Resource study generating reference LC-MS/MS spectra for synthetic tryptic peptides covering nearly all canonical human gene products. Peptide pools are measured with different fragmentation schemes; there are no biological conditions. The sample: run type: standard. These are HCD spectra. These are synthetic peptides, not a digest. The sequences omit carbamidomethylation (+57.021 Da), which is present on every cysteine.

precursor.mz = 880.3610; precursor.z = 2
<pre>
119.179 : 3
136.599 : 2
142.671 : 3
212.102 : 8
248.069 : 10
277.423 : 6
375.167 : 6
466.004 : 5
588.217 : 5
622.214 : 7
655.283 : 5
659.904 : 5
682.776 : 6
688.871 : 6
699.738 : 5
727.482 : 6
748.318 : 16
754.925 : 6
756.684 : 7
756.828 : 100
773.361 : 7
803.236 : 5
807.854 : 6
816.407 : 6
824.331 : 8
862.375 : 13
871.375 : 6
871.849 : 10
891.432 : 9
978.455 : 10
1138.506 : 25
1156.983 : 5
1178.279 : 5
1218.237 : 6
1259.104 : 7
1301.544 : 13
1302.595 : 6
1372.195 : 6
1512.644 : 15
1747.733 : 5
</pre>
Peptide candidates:
* SCPNYCSGNSNSGSLR | 90%
Explained intensity: 59%; Precursor neutral mass: 1758.707 Da; Stretches of unproven order: S1-C2, P3-N4, G8-R16
Interpreted peaks:
y(9) 891.43
y(10) 978.46
y(11) 1138.51
y(12) 1301.54
y(14) 1512.64
y(14)++ 756.83
b(2) 248.07
y(8)-H2O 816.41
y(14)-NH3++ 748.32
prec-NH3++ 871.85
internal PN 212.10
internal PNY 375.17